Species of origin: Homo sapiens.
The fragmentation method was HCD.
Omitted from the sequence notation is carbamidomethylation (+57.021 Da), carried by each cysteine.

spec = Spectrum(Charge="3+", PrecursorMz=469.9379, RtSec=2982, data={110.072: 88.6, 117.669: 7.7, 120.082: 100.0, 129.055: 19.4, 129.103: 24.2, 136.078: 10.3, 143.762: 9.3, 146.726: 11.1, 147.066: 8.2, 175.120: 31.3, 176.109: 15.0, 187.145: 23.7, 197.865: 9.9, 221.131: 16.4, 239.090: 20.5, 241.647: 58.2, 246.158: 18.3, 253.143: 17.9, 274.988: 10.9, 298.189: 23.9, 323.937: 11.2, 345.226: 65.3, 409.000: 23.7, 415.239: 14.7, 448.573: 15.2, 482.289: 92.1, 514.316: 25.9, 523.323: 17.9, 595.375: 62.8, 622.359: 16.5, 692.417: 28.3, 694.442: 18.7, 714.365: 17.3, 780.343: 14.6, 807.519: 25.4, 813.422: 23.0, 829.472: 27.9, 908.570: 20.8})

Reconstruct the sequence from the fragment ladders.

Neutral mass 1406.792 Da (precursor m/z 469.9379, 3+).

In the y series, reading runs from the C-terminus and begins at water plus a proton (19.018):
y1 175.120: +156.102 = R
y2 246.158: +71.038 = A
y3 345.226: +99.068 = V
y4 482.289: +137.063 = H
y5 595.375: +113.086 = L/I
y6 694.442: +99.067 = V
y7 807.519: +113.077 = L/I
y8 908.570: +101.051 = T
Beyond the last y ion, up to the whole peptide (MH+): 499.23 = an unresolved gap

b ladder (N-terminus first), start = proton (1.007):
b? 714.365: +713.358 = an unresolved gap
b? 813.422: +99.057 = V

Reading, N- to C-terminus: (499.23 Da)TLVLHVAR (unresolved stretches are given as masses). L = Leu or Ile.

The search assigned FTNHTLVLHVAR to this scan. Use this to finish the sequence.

FTNH accounts for the 499.23 gap (calc. 499.218).
The whole peptide comes to 1406.778 Da, against 1406.792 measured.

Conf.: 99%
Ions assigned:
- imm. F, 120.082
- y4, 482.289
- imm. H, 110.072
- y3, 345.226
- y5, 595.375
- y4++, 241.647
- y1, 175.120
- y9-H2O++, 514.316
- y7, 807.519
- y5++, 298.189
- b7, 813.422
- y8, 908.570
- y6, 694.442
- y2, 246.158
- y9++, 523.323
- b6, 714.365
- y11-NH3++, 622.359
- a2, 221.131